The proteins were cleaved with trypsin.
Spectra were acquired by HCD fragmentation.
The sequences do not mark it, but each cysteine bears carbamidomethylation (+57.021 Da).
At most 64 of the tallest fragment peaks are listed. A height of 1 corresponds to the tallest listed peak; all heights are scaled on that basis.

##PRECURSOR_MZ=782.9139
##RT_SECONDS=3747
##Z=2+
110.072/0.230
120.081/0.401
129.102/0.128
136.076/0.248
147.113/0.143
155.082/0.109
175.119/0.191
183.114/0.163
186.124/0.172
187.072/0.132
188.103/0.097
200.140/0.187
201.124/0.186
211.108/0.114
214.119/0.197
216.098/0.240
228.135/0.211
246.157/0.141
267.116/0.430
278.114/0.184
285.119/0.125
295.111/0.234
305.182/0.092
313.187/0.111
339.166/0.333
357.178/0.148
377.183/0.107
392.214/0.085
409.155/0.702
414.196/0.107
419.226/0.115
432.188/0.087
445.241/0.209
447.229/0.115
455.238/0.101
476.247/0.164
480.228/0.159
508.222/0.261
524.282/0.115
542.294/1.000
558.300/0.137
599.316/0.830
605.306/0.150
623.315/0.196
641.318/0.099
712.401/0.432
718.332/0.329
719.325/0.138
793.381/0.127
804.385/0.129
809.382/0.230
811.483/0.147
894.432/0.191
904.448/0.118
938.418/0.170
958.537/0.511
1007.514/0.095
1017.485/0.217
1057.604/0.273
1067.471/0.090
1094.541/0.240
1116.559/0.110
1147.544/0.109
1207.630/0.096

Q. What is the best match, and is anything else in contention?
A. MYNVVFVLGPPGSGK
How sure: 99%
Could also be: none in contention

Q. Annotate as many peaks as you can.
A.
F immonium 120.08
y1-H2O 129.10
Y immonium 136.08
y1 147.11
internal GP 155.08
y2-H2O 186.12
internal NV 214.12
a2 267.12
internal YN 278.11
b2 295.11
internal NVV 313.19
internal PPGS 339.17
internal YNV 377.18
b3 409.16
y5 445.24
internal YNVV 476.25
a4 480.23
b4 508.22
y6-H2O 524.28
y6 542.29
y7 599.32
y8 712.40
y10 958.54
y11 1057.60
Another precursor seems to contribute: NTSFVSFLDYSSAK/2 at m/z 783.38, with b2 216.10, y3 305.18, y4 392.21, y9 1017.49, y10 1116.56